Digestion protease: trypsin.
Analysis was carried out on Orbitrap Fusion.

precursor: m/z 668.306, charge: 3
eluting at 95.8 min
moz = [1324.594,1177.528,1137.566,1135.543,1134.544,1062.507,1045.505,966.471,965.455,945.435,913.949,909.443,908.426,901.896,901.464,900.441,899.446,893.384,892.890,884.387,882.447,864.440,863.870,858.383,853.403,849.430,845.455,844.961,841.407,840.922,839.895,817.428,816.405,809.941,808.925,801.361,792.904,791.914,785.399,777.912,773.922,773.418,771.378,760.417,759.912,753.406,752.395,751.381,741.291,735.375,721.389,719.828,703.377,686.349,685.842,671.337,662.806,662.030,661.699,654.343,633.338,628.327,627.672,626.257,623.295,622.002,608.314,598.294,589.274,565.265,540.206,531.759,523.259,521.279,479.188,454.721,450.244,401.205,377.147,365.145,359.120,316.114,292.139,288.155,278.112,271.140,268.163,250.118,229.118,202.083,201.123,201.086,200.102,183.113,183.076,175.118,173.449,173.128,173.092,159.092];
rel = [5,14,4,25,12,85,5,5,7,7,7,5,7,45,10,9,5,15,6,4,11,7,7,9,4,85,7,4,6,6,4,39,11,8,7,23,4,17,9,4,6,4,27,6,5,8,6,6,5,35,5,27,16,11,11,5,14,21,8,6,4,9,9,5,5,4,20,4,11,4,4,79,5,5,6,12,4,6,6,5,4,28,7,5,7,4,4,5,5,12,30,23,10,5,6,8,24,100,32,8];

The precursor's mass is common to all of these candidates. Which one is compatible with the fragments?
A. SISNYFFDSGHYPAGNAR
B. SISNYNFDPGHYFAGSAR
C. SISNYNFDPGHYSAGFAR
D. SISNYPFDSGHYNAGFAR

C.

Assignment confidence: 99%
Peak annotations:
173.128	a2
175.118	y1
183.113	b2-H2O
201.123	b2
202.083	int(SN)
250.118	int(NY-CO)
278.112	int(NY)
288.155	b3
292.139	int(PGH)
365.145	int(SNY)
377.147	int(NFD)
450.244	y4
454.721	y8²⁺
479.188	int(SNYN)
521.279	y5
531.759	y10²⁺
540.206	int(YNFD)
565.265	b5
589.274	y11²⁺
608.314	y6
662.806	y12²⁺
719.828	y13²⁺
771.378	y7
801.361	y14²⁺
858.383	y15²⁺
892.890	y16-H2O²⁺
893.384	y16-NH3²⁺
901.896	y16²⁺
908.426	y8
965.455	y9
1062.507	y10
1177.528	y11
1324.594	y12